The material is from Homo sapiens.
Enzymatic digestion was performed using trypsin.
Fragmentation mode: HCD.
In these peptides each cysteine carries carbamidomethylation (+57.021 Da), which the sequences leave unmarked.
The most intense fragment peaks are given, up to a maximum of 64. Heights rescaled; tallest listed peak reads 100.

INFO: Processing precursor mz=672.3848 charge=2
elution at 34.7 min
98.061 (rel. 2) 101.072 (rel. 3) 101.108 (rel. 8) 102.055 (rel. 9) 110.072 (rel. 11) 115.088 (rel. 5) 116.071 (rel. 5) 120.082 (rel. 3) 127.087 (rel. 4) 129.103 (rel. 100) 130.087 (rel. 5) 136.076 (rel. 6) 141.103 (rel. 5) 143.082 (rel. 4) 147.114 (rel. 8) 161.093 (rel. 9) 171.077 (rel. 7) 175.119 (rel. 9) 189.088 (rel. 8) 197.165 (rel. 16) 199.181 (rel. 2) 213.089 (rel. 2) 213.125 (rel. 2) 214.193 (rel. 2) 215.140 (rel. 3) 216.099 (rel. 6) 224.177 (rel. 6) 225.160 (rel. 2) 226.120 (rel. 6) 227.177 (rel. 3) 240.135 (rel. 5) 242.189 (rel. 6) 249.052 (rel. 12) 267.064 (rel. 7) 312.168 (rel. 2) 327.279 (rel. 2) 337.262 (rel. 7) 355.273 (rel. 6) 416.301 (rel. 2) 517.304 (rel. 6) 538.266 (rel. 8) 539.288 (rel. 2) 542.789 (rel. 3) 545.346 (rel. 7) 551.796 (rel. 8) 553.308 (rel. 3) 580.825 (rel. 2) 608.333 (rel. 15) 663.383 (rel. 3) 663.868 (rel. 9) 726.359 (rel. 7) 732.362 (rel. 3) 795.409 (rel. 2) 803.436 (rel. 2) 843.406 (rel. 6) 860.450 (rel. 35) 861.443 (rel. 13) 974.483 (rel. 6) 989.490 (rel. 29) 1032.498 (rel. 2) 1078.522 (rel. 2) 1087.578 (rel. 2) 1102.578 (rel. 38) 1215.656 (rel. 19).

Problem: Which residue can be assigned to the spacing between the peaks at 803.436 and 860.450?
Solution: The spacing of 57.014 matches glycine (G), whose residue mass is 57.021.

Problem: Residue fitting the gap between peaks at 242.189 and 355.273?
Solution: The separation is 113.084, consistent with leucine or isoleucine (L/I) at residue mass 113.084.

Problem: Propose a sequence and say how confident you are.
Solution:
  KLLEGEEERLK | 99%

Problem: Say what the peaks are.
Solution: a1 101.108 | imm(E) 102.055 | y1-H2O 129.103 | y1-NH3 130.087 | y1 147.114 | int LL-CO 199.181 | a2 214.193 | b2-H2O 224.177 | b2-NH3 225.160 | int LL 227.177 | b2 242.189 | a3 327.279 | b3-H2O 337.262 | b3 355.273 | y3 416.301 | b9^2 542.789 | y4 545.346 | y9^2 551.796 | y10^2 608.333 | precursor-H2O^2 663.383 | precursor-NH3^2 663.868 | y6 803.436 | y7 860.450 | y8 989.490 | y9 1102.578 | y10 1215.656